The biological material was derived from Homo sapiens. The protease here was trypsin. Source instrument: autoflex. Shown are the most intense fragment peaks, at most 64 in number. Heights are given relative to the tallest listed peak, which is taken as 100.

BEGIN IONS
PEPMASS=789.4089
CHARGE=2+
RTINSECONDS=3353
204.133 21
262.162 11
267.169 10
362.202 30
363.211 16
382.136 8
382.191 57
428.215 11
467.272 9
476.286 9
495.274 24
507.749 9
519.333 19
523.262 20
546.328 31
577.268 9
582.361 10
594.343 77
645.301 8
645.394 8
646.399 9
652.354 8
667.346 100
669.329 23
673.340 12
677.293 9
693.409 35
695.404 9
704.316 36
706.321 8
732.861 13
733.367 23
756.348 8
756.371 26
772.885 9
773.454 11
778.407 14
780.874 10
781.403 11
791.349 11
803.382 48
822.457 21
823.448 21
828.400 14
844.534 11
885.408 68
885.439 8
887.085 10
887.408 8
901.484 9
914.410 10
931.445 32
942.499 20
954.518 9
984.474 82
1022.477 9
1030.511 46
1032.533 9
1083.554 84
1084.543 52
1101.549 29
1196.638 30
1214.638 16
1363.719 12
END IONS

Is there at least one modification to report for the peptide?
Nope.

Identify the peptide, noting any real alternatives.
1. LMHLVVESFPSYR	confident

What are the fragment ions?
669.329 is y5 | 756.371 is y6 | 885.408 is y7 | 984.474 is y8 | 1083.554 is y9 | 1196.638 is y10 | 667.346 is y11^2 | 732.861 is y12^2 | 382.191 is b3 | 495.274 is b4 | 594.343 is b5 | 693.409 is b6 | 822.457 is b7

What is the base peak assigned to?
The signal at m/z 667.346 is annotated y11^2: the last 11 residues (HLVVESFPSYR), charge 2+.

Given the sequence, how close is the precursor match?
Theory gives m/z 789.4109; the error is then -2.5 ppm.